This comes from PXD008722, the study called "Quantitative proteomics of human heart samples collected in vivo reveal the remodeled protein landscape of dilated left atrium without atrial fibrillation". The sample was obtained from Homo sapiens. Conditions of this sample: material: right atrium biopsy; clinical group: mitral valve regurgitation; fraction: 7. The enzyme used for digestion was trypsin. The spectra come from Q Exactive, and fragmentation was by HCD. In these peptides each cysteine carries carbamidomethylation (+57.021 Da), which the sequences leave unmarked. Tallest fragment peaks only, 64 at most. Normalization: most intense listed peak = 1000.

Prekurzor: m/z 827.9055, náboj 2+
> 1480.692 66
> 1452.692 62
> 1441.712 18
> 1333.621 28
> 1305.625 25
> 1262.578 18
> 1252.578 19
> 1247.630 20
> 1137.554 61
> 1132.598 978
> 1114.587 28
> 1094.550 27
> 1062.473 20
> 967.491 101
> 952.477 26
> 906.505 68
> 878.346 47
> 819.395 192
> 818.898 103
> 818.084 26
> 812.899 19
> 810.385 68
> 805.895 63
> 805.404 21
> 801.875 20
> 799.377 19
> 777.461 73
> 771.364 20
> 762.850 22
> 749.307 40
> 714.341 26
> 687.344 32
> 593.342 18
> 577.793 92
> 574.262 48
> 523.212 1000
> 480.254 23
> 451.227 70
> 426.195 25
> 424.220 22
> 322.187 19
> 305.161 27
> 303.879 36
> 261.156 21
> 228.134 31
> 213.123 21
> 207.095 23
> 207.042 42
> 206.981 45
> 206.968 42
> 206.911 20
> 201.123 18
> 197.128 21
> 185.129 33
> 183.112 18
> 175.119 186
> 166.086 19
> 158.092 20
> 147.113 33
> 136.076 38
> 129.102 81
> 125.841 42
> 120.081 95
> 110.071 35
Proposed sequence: LNGTDPEEAILSAFR and a sodium ion in place of a proton (+21.982 Da), position not fixed by the fragments
Confidence in the match: strong, 90%
Source protein: Myosin regulatory light chain 2, atrial isoform (MYL7, Q01449)
Residues: 98-112
Organism: Homo sapiens
Observed mass: 1653.796 Da
Assigned peaks:
> 1480.692 66 [b14]
> 1452.692 62 [a14]
> 1441.712 18 [unknown]
> 1333.621 28 [b13]
> 1305.625 25 [a13]
> 1262.578 18 [b12]
> 1252.578 19 [y11-NH3]
> 1247.630 20 [unknown]
> 1137.554 61 [unknown]
> 1132.598 978 [y10]
> 1114.587 28 [y10-H2O]
> 1094.550 27 [unknown]
> 1062.473 20 [b10]
> 967.491 101 [unknown]
> 952.477 26 [unknown]
> 906.505 68 [y8]
> 878.346 47 [b8]
> 819.395 192 [precursor-NH3++]
> 818.898 103 [precursor-H2O++]
> 818.084 26 [unknown]
> 812.899 19 [unknown]
> 810.385 68 [unknown]
> 805.895 63 [unknown]
> 805.404 21 [unknown]
> 801.875 20 [unknown]
> 799.377 19 [unknown]
> 777.461 73 [y7]
> 771.364 20 [y14++]
> 762.850 22 [y14-NH3++]
> 749.307 40 [b7]
> 714.341 26 [y13++]
> 687.344 32 [unknown]
> 593.342 18 [y5]
> 577.793 92 [unknown]
> 574.262 48 [unknown]
> 523.212 1000 [b5]
> 480.254 23 [y4]
> 451.227 70 [unknown]
> 426.195 25 [unknown]
> 424.220 22 [unknown]
> 322.187 19 [y2]
> 305.161 27 [y2-NH3]
> 303.879 36 [unknown]
> 261.156 21 [unknown]
> 228.134 31 [b2]
> 213.123 21 [unknown]
> 207.095 23 [unknown]
> 207.042 42 [unknown]
> 206.981 45 [unknown]
> 206.968 42 [unknown]
> 206.911 20 [unknown]
> 201.123 18 [internal-LS]
> 197.128 21 [unknown]
> 185.129 33 [internal-AI]
> 183.112 18 [internal-LS-H2O]
> 175.119 186 [y1]
> 166.086 19 [unknown]
> 158.092 20 [y1-NH3]
> 147.113 33 [unknown]
> 136.076 38 [unknown]
> 129.102 81 [unknown]
> 125.841 42 [unknown]
> 120.081 95 [Imm-F]
> 110.071 35 [unknown]